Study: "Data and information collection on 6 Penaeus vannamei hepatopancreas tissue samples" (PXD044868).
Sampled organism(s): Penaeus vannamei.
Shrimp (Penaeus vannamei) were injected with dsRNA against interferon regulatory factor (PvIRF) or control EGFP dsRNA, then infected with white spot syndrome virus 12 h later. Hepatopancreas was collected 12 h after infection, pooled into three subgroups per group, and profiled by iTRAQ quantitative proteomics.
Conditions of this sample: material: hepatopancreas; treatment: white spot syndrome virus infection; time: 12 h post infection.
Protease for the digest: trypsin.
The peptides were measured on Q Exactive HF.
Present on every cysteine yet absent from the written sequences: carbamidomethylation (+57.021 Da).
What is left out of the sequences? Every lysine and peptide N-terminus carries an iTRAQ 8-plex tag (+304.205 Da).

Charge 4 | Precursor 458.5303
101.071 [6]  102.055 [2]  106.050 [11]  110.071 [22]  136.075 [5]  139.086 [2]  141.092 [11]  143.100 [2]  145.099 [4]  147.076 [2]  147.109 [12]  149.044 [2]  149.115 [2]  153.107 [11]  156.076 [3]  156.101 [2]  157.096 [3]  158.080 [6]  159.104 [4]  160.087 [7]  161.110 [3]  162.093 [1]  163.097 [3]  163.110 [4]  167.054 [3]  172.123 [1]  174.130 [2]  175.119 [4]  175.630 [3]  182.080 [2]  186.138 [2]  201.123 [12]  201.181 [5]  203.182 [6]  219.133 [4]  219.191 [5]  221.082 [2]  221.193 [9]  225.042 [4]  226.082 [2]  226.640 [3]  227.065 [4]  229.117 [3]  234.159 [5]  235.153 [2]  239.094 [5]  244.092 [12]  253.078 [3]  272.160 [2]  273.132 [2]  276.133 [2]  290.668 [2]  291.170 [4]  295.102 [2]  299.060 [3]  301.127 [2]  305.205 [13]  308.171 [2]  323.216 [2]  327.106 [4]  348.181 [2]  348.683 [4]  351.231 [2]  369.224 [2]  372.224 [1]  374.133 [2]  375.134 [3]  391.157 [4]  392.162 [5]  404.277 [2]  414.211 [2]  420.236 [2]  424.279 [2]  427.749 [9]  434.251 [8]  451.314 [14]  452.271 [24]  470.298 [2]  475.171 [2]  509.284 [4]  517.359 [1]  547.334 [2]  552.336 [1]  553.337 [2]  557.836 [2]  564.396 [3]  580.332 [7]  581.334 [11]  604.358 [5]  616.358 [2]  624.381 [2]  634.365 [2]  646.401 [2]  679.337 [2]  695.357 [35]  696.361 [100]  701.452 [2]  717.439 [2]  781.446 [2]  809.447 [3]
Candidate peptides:
* EIGIHYIHIK	99%
Elemental formula: C72[13C]14H139N21[15N]2O20
Theoretical neutral mass: 1830.0977 Da
Error: -3.1 ppm
Intensity explained: 16%
Cleavages seen: 9 of 9
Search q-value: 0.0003
Protein: Putative filamin-A isoform X4 (C7M84_021889, A0A3R7Q393)
Protein's organism: Penaeus vannamei
Interpreted peaks: 451.314 y1 +K | 564.396 y2 +I | 701.452 y3 +H | 351.231 y3 2+ | 557.836 y6 2+ +HYI | 372.224 y6 3+ | 434.251 b1 +E | 547.334 b2 +I | 604.358 b3 +G | 717.439 b4 +I | 427.749 b5 2+ +H | 509.284 b6 2+ +Y | 102.055 immonium E | 110.071 immonium H | 136.075 immonium Y